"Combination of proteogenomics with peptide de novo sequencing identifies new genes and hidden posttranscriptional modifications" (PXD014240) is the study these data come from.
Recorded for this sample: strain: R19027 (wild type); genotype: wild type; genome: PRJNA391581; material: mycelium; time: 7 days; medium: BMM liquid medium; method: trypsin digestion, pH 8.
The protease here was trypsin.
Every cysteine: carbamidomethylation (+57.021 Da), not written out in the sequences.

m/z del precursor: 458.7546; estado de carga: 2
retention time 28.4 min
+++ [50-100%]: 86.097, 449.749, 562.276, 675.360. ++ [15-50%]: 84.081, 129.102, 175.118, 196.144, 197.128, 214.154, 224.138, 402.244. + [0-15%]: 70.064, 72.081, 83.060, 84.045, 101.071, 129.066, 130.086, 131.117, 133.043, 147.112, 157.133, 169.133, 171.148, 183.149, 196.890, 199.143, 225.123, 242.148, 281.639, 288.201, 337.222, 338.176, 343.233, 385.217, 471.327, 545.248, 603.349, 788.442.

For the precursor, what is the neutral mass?
Taking the proton mass 1.00728 off the m/z and then multiplying by 2 gives 915.495 Da.

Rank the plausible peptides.
QLLCNLR, probability 99%

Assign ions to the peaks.
imm(Q-17) (84.05), imm(L/I) (86.10), a(1) (101.07), imm(C(cam)) (133.04), y(1) (175.12), a(2) (214.15), b(2)-18 (224.14), b(2)-17 (225.12), b(2) (242.15), y(4)(2+) (281.64), y(2) (288.20), b(3)-18 (337.22), y(3)-17 (385.22), y(3) (402.24), parent-18(2+) (449.75), y(4)-17 (545.25), y(4) (562.28), y(5) (675.36), y(6) (788.44)

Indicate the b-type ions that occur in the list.
b2.

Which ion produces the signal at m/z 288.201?
The peak at m/z 288.201 is assigned to y(2), which represents the last 2 residues (LR), charge 1+.

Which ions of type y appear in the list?
y1, y2, y3, y4, y5 and y6.

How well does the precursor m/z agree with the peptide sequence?
m/z (calc) = 458.7553; error = -1.5 ppm.